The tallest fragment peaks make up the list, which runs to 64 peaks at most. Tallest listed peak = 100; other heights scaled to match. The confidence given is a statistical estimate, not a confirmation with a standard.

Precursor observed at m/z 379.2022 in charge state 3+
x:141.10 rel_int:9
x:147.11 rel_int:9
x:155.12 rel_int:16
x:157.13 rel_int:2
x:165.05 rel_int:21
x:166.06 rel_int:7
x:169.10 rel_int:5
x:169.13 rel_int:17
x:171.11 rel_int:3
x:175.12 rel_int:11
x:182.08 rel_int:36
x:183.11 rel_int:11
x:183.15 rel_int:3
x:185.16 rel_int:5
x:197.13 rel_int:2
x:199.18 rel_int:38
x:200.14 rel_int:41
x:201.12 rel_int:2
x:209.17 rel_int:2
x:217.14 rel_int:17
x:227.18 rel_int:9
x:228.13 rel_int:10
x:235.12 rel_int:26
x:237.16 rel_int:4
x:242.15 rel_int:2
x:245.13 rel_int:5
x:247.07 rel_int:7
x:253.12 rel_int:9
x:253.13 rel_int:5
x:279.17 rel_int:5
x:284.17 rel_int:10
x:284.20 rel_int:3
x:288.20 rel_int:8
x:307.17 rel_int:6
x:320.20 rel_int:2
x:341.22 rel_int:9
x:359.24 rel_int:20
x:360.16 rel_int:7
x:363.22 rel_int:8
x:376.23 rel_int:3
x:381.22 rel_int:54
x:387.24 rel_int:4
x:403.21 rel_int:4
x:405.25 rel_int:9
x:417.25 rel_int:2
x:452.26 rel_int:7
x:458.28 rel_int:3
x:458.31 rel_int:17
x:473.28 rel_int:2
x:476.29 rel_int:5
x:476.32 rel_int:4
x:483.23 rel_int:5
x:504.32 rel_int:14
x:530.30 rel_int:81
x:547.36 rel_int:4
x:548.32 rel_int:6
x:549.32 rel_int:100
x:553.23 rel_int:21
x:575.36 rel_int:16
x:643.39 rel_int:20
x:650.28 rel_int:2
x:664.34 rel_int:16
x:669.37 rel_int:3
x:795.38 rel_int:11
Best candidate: NLLMDPAPHK
Conf.: 99%
Other possibilities: none
Mass error: -0.7 ppm | Matched intensity: 35% | Backbone bonds with an ion: 8 of 9 | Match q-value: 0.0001 | Protein match: Microtubule-associated protein 1S (Map1s, Q8C052) | Stretches of unproven order: N1-L2
Fragment assignments:
* 147.11 = y1
* 284.17 = y2
* 381.22 = y3
* 452.26 = y4
* 549.32 = y5
* 664.34 = y6
* 795.38 = y7
* 228.13 = b2
* 341.22 = b3
* 363.22 = y3-H2O
* 200.14 = a2
* 360.16 = LMD internal
* 403.21 = PAPH internal

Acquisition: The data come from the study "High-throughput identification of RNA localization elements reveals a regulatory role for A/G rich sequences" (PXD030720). The sample was prepared from Mus musculus. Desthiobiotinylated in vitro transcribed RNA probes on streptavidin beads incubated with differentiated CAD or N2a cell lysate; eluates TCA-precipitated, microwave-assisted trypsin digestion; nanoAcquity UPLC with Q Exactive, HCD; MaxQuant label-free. Recorded for this sample: material: RNA pull-down eluate from differentiated neuronal cell lysate; extract: desthiobiotinylated RNA affinity purification. The protease here was trypsin. Acquired on Q Exactive HF. Processing: isotope clusters collapsed and converted to charge 1; other peaks left as measured.